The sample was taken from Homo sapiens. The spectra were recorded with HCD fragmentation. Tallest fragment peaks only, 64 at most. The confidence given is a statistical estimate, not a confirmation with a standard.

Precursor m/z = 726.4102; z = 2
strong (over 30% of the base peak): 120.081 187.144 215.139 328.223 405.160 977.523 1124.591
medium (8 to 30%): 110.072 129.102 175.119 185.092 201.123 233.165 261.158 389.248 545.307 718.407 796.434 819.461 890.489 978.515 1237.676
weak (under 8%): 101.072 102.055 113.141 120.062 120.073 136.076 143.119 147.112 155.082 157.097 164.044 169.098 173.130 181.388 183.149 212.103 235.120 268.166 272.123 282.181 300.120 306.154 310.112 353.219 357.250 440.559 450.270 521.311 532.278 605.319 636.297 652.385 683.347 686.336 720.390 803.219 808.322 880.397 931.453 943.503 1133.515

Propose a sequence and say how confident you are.
TLLFSATLTDTLR (prob. 0.99)

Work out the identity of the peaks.
F immonium 120.081
y_1 175.119
a_2 187.144
b_2 215.139
LF-28 internal 233.165
LF internal 261.158
b_3 328.223
y_3 389.248
y_5 605.319
y_6 718.407
y_7 819.461
y_8 890.489
y_9 977.523
y_10 1124.591
y_11 1237.676

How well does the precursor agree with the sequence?
Referenced to the computed m/z of 726.4088, the error is +1.9 ppm.

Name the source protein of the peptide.
Probable ATP-dependent RNA helicase DDX49 (DDX49, Q9Y6V7), residues 182 to 194.

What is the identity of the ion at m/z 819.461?
The peak at m/z 819.461 is the ion y_7, which here means the last 7 residues (TLTDTLR), charge 1+.

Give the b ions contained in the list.
b2 and b3.